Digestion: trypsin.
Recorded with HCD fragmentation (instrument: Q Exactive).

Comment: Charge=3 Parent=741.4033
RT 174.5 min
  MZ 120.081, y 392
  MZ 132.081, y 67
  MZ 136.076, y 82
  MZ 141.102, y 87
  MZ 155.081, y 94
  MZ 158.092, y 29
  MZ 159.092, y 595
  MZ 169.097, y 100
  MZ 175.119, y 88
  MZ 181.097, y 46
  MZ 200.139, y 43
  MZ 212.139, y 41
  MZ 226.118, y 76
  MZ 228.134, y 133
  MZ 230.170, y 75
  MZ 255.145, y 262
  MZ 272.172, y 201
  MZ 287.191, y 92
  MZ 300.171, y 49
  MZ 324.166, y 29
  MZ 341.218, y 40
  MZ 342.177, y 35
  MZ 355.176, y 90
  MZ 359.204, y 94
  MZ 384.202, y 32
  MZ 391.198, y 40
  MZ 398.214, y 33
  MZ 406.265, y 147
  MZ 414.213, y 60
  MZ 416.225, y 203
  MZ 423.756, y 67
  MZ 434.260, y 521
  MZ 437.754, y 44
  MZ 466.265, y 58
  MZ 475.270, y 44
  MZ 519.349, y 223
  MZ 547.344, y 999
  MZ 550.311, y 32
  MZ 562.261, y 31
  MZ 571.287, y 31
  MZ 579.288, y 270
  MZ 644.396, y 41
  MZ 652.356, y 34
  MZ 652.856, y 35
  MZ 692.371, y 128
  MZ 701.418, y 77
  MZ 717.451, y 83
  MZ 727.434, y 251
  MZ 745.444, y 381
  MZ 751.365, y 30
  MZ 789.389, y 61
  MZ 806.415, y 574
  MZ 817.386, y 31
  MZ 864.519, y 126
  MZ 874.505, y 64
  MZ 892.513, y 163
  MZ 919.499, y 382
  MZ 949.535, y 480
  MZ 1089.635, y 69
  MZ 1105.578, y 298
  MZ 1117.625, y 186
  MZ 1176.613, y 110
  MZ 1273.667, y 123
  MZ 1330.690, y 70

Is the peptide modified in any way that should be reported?
Yes, list a TMT 6/10/11-plex tag on the N-terminus.

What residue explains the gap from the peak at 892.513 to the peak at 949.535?
The observed gap, 57.022, agrees with the residue mass of glycine (G), 57.021.

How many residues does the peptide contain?
18 amino acid residues.

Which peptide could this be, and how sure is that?
(tmt)-GFLPTFGPAWINLYGSPR (very high, 99%)

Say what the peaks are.
547.344: b3
159.092: immonium W
806.415: y7
434.260: b2
949.535: b7
120.081: immonium F
919.499: y8
745.444: b5
1105.578: y9
579.288: y5
255.145: y2-NH3
727.434: b5-H2O
519.349: a3
416.225: y4
272.172: y2
1117.625: b9
892.513: b6
406.265: a2
228.134: internal IN
692.371: y6
864.519: a6
1273.667: y11
1176.613: y10
169.097: internal PA
359.204: y3
155.081: internal GP
287.191: b1
355.176: internal PAW
175.119: y1
141.102: internal PA-CO
717.451: a5
136.076: immonium Y
226.118: internal GPA
230.170: cleaved tag
1330.690: y12
1089.635: a9
874.505: b6-H2O
789.389: y7-NH3
414.213: internal WIN
300.171: internal WI
200.139: internal IN-CO
644.396: b4
391.198: internal NLY
341.218: internal INL
342.177: y3-NH3
398.214: y4-H2O
571.287: internal PTFGPA
562.261: y5-NH3
158.092: y1-NH3

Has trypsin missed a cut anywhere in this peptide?
Zero.

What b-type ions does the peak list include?
b1, b2, b3, b4, b5, b6, b7 and b9.

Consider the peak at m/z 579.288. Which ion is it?
Ion y5 is the peak at m/z 579.288: the last 5 residues (YGSPR), charge 1+.

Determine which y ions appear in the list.
y1, y2, y3, y4, y5, y6, y7, y8, y9, y10, y11 and y12.